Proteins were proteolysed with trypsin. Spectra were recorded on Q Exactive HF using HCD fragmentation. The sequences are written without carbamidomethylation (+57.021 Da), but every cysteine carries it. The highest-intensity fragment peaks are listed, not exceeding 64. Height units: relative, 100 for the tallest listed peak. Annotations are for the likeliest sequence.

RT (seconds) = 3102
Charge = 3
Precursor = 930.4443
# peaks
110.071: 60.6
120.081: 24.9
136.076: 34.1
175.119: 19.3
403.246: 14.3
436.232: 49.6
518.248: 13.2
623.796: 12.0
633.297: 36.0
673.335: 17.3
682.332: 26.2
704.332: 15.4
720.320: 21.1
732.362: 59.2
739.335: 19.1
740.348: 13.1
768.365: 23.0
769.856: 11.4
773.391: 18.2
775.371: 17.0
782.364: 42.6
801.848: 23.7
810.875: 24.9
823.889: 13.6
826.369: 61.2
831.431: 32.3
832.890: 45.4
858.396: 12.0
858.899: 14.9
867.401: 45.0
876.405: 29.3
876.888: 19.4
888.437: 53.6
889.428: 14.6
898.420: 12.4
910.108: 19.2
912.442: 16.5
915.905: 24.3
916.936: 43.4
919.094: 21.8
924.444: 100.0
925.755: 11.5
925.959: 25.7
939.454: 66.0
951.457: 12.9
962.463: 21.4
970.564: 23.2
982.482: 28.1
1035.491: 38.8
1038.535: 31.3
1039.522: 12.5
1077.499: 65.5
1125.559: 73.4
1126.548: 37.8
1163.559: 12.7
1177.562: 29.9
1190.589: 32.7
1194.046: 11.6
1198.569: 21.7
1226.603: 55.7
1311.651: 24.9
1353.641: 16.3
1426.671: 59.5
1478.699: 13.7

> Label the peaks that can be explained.
y1 (175.119) | y4 (436.232) | y7 (739.335) | y8 (826.369) | y9 (939.454) | y10 (1038.535) | y11 (1125.559) | y12 (1226.603) | y13++ (682.332) | y14 (1478.699) | y17++ (951.457) | y22++ (1194.046) | b3 (403.246) | b7 (773.391) | b9 (1035.491) | b9++ (518.248) | b10 (1198.569) | b11 (1311.651) | b12 (1426.671) | b13++ (782.364) | b14++ (832.890) | b15++ (876.405) | b17++ (982.482) | b21++ (1177.562) | y13-H2O++ (673.335) | b14-H2O++ (823.889) | b15-H2O++ (867.401) | b16-H2O++ (916.936) | precursor-H2O+++ (924.444) | imm H (110.071) | imm F (120.081) | imm Y (136.076)

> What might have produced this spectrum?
{"FVRPSADDFYLDHTSVLSTSDFGGR": "99%"}
Further peaks fit a co-eluting peptide: GRPTYEALM(ox)QM(ox)EYLDMVVNESQR, 3+, precursor 931.43. Ions: y5 (633.297) | y6 (732.362) | b7 (775.371) | y7 (831.431) | y9 (1077.499) | b10 (1163.559) | y10 (1190.589) | y11 (1353.641)